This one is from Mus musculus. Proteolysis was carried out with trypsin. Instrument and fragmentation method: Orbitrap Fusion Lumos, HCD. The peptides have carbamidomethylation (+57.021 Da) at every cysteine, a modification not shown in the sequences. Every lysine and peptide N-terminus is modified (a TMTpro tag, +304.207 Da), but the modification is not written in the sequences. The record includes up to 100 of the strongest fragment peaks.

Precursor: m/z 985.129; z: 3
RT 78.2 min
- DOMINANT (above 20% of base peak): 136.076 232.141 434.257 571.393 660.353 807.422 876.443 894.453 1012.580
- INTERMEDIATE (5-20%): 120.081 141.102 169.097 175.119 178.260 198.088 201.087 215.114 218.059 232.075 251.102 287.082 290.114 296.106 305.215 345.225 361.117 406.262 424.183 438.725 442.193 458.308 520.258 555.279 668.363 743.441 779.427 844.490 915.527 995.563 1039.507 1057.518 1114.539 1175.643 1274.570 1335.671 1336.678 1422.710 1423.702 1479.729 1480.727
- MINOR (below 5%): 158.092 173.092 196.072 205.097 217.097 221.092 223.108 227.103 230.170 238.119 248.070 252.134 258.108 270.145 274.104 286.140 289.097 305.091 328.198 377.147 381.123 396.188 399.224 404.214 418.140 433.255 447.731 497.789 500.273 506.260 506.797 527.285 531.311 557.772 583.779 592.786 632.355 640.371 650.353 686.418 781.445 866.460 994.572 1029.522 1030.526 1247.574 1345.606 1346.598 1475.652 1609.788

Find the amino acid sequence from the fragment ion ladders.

With m/z 985.129 and charge 3+, the precursor has a neutral mass of 2952.365 Da.

For the y series, read from the C-terminus and start from water plus a proton (19.018):
y1 175.119: +156.101 = R
y2 232.141: +57.022 = G
y3 345.225: +113.084 = L/I
y4 458.308: +113.083 = L/I
y5 571.393: +113.085 = L/I
y6 686.418: +115.025 = D
y7 743.441: +57.023 = G
y8 844.490: +101.049 = T
y9 915.527: +71.037 = A
y10 1012.580: +97.053 = P
y11 1175.643: +163.063 = Y
y12 1335.671: +160.028 = C(+57.02)
y13 1422.710: +87.039 = S
y14 1479.729: +57.019 = G
Gap from the last y ion to MH+: 1473.64 = a stretch of undetermined residues

b ladder as read from the N-terminus, with a proton (1.007) as the base:
b1 434.257: +433.250 = E with the terminal +304.21
b2 531.311: +97.054 = P
b3 660.353: +129.042 = E
b4 807.422: +147.069 = F
b5 894.453: +87.031 = S
b6 1057.518: +163.065 = Y
b7 1114.539: +57.021 = G
b8 1274.570: +160.031 = C(+57.02)
b9 1345.606: +71.036 = A

b 1345.606 plus y 1479.729 differs from the neutral mass plus two protons by 129.04 = E

matched_peptide = EPEFSYGCAEGSCYPATGDLLIGR; calculated_mass = 2952.359 Da. Note that the steps do not separate L from I.

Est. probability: 99%
Annotated peaks: 1012.580 -> y10, 434.257 -> b1, 136.076 -> immonium Y, 571.393 -> y5, 660.353 -> b3, 894.453 -> b5, 232.141 -> y2, 807.422 -> b4, 876.443 -> b5-H2O, 844.490 -> y8, 345.225 -> y3, 1175.643 -> y11, 743.441 -> y7, 175.119 -> y1, 442.193 -> PATGD internal, 120.081 -> immonium F, 1057.518 -> b6, 1480.727 -> y14 isotope, 915.527 -> y9, 1336.678 -> y12 isotope, 1114.539 -> b7, 458.308 -> y4, 1479.729 -> y14, 406.262 -> a1, 1039.507 -> b6-H2O, 201.087 -> AE internal, 779.427 -> a4, 1335.671 -> y12, 169.097 -> PA internal, 1274.570 -> b8, 141.102 -> PA-CO internal, 232.075 -> CA internal, 287.082 -> GSC-H2O internal, 555.279 -> PATGDL internal, 305.215 -> whole tag, 215.114 -> y2-NH3, 218.059 -> GC internal, 1423.702 -> y13 isotope, 361.117 -> CAE internal, 1422.710 -> y13, 251.102 -> SY internal, 158.092 -> y1-NH3, 270.145 -> PAT internal, 686.418 -> y6, 381.123 -> YGC internal, 223.108 -> SY-CO internal, 506.797 -> y10++, 1346.598 -> b9 isotope, 632.355 -> a3, 289.097 -> GCA internal, 497.789 -> y10-H2O++, 173.092 -> AT internal, 418.140 -> GCAE internal, 227.103 -> PE internal, 1030.526 -> a6 isotope, 1029.522 -> a6, 531.311 -> b2, 866.460 -> a5, 1345.606 -> b9, 994.572 -> y10-H2O, 274.104 -> EGS internal, 258.108 -> AEG internal, 286.140 -> GDL internal, 399.224 -> GDLL internal, 252.134 -> PAT-H2O internal, 328.198 -> y3-NH3, 305.091 -> GSC internal, 248.070 -> SC internal, 221.092 -> YG internal